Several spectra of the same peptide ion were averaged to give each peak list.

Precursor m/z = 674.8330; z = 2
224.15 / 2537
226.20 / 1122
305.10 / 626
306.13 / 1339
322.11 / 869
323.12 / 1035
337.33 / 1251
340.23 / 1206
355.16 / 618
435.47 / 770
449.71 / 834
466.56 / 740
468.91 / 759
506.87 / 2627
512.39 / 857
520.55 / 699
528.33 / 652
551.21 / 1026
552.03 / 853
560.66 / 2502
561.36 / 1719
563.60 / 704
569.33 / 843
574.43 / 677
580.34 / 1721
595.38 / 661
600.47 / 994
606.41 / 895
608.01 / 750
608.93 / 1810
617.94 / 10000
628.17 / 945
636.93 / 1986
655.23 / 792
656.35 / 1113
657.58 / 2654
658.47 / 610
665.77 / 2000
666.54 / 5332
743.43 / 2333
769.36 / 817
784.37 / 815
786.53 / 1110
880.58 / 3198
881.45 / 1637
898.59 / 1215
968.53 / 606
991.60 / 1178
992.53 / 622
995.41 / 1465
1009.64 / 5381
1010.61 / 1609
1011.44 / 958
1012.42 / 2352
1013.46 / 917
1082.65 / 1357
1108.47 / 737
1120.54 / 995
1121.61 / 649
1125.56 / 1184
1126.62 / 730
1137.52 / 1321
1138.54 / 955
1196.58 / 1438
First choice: NPQEHYNEL[+6.0201]AK
ID confidence: 0.99
Mods: a heavy SILAC label on L9
Molecular formula: C52[13C]6H87N17O20
Share of listed intensity explained: 49%
Bonds covered: 7 of 10
Protein match: Phosphoglucomutase (pgm, P36938)
Position in protein: 428-438
Residues the ladder does not order: N7-E8, L9-K11
What each peak is: b3-H2O 322.11, b3-NH3 323.12, y3 337.33, b3 340.23, b8²⁺ 506.87, y9²⁺ 569.33, y5 580.34, b5 606.41, y10²⁺ 617.94, p-H2O²⁺ 665.77, y6 743.43, b6 769.36, y7 880.58, y7+i 881.45, b8-NH3 995.41, y8 1009.64, y8+i 1010.61, b8 1012.42, b8+i 1013.46, y9-NH3 1120.54, y9-NH3+i 1121.61, y9 1137.52, y9+i 1138.54

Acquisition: The sample derives from Escherichia coli. MS/MS fragmentation: HCD. Fragment tolerance: 0.5 m/z.